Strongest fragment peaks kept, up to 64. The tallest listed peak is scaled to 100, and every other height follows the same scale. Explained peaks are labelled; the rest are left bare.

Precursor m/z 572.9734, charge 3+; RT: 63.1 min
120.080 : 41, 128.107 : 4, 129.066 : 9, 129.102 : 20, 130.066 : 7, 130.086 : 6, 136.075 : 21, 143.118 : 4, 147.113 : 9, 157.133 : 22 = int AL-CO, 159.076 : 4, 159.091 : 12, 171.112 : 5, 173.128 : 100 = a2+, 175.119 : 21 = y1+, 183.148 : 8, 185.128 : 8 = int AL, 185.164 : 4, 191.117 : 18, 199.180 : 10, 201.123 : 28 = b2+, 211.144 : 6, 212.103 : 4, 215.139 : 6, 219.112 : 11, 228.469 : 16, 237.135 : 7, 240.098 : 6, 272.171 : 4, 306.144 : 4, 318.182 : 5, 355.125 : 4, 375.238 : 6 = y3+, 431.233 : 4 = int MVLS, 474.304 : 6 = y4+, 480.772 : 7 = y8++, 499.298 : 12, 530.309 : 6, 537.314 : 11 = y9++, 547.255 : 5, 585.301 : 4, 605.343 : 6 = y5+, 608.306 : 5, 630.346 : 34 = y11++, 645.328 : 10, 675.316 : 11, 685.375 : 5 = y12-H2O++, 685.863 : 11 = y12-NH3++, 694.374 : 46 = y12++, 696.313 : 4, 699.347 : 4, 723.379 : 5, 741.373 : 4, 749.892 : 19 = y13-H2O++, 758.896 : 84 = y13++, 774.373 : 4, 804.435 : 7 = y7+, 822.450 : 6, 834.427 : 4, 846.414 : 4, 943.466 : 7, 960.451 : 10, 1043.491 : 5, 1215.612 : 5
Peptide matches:
  SLEQDALRAQMVLSR	confident
Modified residues: none | Chemical formula: C71H125N23O24S | Theoretical neutral mass: 1715.8989 Da | Backbone bonds with an ion: 10 of 14 | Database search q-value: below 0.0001 | Organism: Homo sapiens

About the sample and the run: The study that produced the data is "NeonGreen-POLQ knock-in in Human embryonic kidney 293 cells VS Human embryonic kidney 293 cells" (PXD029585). Organism(s): Homo sapiens. Nuclear extracts (5 mg) immunoprecipitated with mNeonGreen-Trap magnetic agarose beads, on-bead trypsin/LysC digestion, C18 StageTip desalting; label-free nanoLC-MS/MS on Orbitrap Exploris 480. Recorded for this sample: strain: HEK-293T; material: nuclear extract; extract: mNeonGreen-Trap immunoprecipitation. Proteolytic enzyme: trypsin. Fragment spectra were generated by HCD and measured on Orbitrap Exploris 480.